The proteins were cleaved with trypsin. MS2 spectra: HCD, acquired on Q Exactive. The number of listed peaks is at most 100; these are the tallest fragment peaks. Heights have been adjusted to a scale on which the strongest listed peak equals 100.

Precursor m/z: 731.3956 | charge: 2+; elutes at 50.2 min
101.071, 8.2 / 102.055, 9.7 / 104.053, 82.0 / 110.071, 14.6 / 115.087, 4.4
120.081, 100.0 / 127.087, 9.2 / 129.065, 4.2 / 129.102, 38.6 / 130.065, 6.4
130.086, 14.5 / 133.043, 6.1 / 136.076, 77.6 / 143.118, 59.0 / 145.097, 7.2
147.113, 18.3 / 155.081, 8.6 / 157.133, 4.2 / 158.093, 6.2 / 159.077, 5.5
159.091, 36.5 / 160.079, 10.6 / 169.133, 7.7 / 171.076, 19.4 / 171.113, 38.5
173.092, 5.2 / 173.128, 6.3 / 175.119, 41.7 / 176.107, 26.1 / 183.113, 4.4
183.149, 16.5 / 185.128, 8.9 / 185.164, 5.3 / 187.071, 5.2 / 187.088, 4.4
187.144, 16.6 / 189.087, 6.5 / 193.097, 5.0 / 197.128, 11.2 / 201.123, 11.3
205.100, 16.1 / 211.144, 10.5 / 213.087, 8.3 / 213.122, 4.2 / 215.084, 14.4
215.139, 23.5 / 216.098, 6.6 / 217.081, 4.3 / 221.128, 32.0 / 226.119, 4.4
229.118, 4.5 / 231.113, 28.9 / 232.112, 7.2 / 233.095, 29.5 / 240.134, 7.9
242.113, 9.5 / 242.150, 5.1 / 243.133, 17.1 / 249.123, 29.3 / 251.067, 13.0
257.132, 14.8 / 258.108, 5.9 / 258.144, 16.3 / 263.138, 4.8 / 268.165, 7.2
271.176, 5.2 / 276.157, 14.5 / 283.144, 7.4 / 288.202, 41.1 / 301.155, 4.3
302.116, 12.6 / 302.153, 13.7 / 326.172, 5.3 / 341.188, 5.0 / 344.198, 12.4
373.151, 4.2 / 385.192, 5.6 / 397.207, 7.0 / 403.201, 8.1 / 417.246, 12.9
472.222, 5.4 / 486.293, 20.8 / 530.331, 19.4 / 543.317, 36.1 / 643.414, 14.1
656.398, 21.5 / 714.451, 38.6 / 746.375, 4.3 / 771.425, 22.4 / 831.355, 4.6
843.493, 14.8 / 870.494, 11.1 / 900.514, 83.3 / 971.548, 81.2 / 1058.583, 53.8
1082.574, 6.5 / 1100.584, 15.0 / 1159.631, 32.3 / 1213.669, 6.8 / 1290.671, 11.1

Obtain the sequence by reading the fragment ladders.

With a charge of 2+, the precursor at m/z 731.3956 amounts to 1460.777 Da as a neutral molecule.

Beginning at water plus a proton (19.018), read the y ions from the C-terminus:
y1 147.113: +128.095 = K
y2 276.157: +129.044 = E
y4 486.293: +210.136 = maybe L/I + P; order not shown
y5 543.317: +57.024 = G
y6 656.398: +113.081 = L/I
y7 771.425: +115.027 = D
y8 870.494: +99.069 = V
y9 971.548: +101.054 = T
y10 1100.584: +129.036 = E
y11 1213.669: +113.085 = L/I
Subtracting the last y ion from MH+: 248.11 = maybe F + T; order not shown

These steps get as far as <248.11>LETVDLG<210.136>EK, leaving the gaps open. Read L as L or I.

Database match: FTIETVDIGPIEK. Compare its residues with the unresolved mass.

The gap of 248.11 is FT, calculated 248.116.
The gap of 210.136 is PI, calculated 210.137.
Peptide mass: 1460.776 Da (calculated).

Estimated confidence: 99%
Assignments: 120.081 [immonium F], 971.548 [y9], 129.102 [y1-H2O], 543.317 [y5], 221.128 [a2], 249.123 [b2], 231.113 [b2-H2O], 771.425 [y7], 656.398 [y6], 486.293 [y4], 147.113 [y1], 258.144 [y2-H2O], 1100.584 [y10], 130.086 [y1-NH3], 276.157 [y2], 344.198 [b3-H2O], 870.494 [y8], 102.055 [immonium E], 268.165 [internal IGP], 397.207 [internal GPIE], 1213.669 [y11], 1082.574 [y10-H2O]